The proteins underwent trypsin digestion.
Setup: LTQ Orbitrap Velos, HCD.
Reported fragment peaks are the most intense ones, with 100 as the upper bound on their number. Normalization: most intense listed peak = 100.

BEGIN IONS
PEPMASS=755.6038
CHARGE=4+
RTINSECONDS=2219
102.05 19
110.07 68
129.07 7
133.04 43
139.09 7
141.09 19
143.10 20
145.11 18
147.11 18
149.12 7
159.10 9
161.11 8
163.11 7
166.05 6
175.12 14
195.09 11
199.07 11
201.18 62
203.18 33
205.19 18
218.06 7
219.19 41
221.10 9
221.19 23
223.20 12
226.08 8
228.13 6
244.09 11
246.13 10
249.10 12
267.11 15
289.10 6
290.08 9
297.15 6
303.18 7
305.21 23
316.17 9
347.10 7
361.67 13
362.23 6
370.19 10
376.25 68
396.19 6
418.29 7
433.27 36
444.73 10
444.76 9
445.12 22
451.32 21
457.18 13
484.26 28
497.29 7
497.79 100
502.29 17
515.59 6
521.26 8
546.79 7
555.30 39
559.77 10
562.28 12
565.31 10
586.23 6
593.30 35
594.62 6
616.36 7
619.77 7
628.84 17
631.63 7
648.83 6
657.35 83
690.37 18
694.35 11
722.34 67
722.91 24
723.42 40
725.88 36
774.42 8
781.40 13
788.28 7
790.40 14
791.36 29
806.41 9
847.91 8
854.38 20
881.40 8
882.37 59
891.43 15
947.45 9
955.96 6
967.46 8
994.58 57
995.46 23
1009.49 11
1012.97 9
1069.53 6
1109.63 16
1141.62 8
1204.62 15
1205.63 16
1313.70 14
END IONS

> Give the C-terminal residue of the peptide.
Lysine, i.e. K.

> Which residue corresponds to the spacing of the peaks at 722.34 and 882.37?
The interval measures 160.03 and matches cysteine (C) with carbamidomethylation, residue mass 160.03.

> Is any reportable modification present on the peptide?
The answer is yes: an iTRAQ 8-plex tag on the N-terminus, carbamidomethylation on C3, carbamidomethylation on C5, carbamidomethylation on C17 and an iTRAQ 8-plex tag on K20.

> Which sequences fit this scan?
(+304.21)-AGC(+57.02)EC(+57.02)LNESDEHGFDNC(+57.02)LRK(+304.21) - near certain, 99%

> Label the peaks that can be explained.
y1 = 451.32, y5 = 994.58, y5^2 = 497.79, y6^2 = 555.30, y7^2 = 628.84, y8 = 1313.70, y8^2 = 657.35, y9^2 = 725.88, y9^3 = 484.26, y10^2 = 790.40, y11^2 = 847.91, y12^2 = 891.43, y12^3 = 594.62, y13^2 = 955.96, y14^2 = 1012.97, y15^2 = 1069.53, b1 = 376.25, b2 = 433.27, b3 = 593.30, b4 = 722.34, b5 = 882.37, b6 = 995.46, y6-NH3^2 = 546.79, y8-NH3^2 = 648.83, y10-H2O^2 = 781.40, y13-NH3^2 = 947.45, a3 = 565.31, a4 = 694.35, a5 = 854.38, a6 = 967.46, internal HG = 195.09, internal GC(+57.02) = 218.06, internal NE-H2O = 226.08, internal LN = 228.13, internal NE = 244.09, internal EH-H2O = 249.10, internal EH = 267.11, internal C(+57.02)E = 290.08, internal GC(+57.02)E = 347.10, internal HGFD = 457.18, immonium E = 102.05, immonium H = 110.07, immonium C(cam) = 133.04, tag ion = 305.21

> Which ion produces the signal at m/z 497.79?
The ion y5^2 gives the peak at m/z 497.79; it corresponds to the last 5 residues (NCLRK), charge 2+.